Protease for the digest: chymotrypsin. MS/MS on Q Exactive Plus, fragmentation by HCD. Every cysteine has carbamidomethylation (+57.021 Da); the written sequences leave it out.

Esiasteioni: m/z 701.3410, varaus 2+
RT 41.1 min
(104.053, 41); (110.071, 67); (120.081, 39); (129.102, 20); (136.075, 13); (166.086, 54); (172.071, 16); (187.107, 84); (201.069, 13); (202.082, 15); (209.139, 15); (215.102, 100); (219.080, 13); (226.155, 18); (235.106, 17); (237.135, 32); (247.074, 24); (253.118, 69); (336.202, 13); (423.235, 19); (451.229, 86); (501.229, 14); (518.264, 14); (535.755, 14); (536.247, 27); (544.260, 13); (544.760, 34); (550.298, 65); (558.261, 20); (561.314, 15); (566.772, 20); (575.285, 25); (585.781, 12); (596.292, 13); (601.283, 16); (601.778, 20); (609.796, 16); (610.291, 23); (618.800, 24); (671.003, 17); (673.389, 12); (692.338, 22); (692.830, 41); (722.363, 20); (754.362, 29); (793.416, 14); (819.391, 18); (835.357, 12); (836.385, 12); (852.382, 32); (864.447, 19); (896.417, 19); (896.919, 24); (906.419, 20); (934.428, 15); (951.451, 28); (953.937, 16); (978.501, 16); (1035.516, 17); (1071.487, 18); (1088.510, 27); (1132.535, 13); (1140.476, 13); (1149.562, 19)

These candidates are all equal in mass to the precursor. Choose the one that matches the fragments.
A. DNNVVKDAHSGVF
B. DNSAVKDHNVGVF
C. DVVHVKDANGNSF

C.

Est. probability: 99%
Peaks accounted for:
mz,ion
166.086,y1
253.118,y2
852.382,y8
951.451,y9
1088.510,y10
544.760,y10 2+
215.102,b2
451.229,b4
550.298,b5
793.416,b7
978.501,b9
1035.516,b10
518.264,b10 2+
1149.562,b11
575.285,b11 2+
618.800,b12 2+
235.106,y2-H2O
835.357,y8-NH3
934.428,y9-NH3
1071.487,y10-NH3
535.755,y10-H2O 2+
536.247,y10-NH3 2+
585.781,y11-NH3 2+
1132.535,b11-NH3
566.772,b11-NH3 2+
609.796,b12-H2O 2+
610.291,b12-NH3 2+
187.107,a2
423.235,a4
692.338,p-H2O 2+
692.830,p-NH3 2+
172.071,int(NG)
202.082,int(NS)
209.139,int(VH-CO)
237.135,int(VH)
336.202,int(VVH)
110.071,immonium H
120.081,immonium F